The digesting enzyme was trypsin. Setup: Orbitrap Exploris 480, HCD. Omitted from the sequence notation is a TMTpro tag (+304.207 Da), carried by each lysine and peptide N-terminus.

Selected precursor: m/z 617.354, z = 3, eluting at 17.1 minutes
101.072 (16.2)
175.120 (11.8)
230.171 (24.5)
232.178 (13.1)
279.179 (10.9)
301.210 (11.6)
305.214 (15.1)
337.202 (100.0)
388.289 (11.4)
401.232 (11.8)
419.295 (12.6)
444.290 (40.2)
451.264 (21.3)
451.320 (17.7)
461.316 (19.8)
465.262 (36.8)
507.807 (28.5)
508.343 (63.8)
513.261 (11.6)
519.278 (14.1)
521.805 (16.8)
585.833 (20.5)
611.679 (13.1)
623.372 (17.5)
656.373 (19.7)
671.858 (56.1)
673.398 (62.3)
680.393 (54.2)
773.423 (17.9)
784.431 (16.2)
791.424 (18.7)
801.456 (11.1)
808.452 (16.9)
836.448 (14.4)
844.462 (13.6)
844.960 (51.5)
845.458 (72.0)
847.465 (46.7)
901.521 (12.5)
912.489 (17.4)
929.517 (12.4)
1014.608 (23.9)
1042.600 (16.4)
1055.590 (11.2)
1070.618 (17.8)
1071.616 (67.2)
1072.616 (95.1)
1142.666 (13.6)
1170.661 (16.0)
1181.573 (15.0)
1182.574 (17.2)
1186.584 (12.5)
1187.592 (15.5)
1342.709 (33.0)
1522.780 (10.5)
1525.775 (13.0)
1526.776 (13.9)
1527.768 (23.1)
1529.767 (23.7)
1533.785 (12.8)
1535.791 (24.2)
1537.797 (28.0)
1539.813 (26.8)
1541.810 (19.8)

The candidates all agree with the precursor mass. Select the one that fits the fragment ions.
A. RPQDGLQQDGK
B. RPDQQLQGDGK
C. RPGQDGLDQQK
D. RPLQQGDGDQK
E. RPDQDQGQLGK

B = RPDQQLQGDGK. How many b and y ions match? 8 for A, 18 for B, 2 for C, 2 for D and 9 for E.

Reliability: 0.99
Labelled peaks: 451.320 y1 | 508.343 y2 | 623.372 y3 | 680.393 y4 | 808.452 y5 | 461.316 b1 | 673.398 b3 | 337.202 b3^2 | 801.456 b4 | 401.232 b4^2 | 929.517 b5 | 465.262 b5^2 | 1042.600 b6 | 521.805 b6^2 | 1170.661 b7 | 585.833 b7^2 | 1342.709 b9 | 671.858 b9^2 | 791.424 y5-17 | 656.373 b3-17 | 784.431 b4-17 | 912.489 b5-17 | 901.521 a5 | 1014.608 a6 | 1142.666 a7 | 611.679 precursor-17^3 | 101.072 immonium Q | 305.214 whole tag